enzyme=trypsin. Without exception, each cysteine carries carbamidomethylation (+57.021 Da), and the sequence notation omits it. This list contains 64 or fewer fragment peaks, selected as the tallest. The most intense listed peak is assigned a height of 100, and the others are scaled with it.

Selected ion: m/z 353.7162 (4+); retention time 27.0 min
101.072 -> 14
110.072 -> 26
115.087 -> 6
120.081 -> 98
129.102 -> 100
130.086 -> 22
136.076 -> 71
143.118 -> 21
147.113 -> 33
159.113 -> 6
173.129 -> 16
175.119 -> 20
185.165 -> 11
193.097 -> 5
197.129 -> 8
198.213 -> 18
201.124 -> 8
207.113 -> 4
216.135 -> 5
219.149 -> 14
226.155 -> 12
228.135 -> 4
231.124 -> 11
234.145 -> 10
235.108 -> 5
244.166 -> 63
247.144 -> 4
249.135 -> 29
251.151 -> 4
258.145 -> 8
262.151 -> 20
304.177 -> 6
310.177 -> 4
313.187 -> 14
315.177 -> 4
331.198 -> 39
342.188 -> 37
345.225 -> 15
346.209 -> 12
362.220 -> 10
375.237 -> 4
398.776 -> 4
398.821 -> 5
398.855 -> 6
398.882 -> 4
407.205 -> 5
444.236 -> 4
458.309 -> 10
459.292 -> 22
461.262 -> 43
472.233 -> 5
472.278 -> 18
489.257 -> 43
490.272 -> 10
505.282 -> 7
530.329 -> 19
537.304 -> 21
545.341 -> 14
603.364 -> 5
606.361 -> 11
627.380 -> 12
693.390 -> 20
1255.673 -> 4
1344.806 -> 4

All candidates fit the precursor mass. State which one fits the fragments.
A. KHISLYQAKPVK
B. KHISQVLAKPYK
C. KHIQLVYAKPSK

C; KHIQLVYAKPSK. Matched b and y ions stand at 1 for A, 3 for B and 6 for C.

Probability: 99%
Fragment annotation: 129.102 [y1-H2O], 136.076 [imm(Y)], 331.198 [y3], 147.113 [y1], 249.135 [b2-NH3], 110.072 [imm(H)], 130.086 [y1-NH3], 459.292 [y4], 693.390 [y6], 530.329 [y5], 101.072 [imm(Q)], 313.187 [y3-H2O], 234.145 [y2], 362.220 [b3-NH3], 490.272 [b4-NH3], 603.364 [b5-NH3], 216.135 [y2-H2O]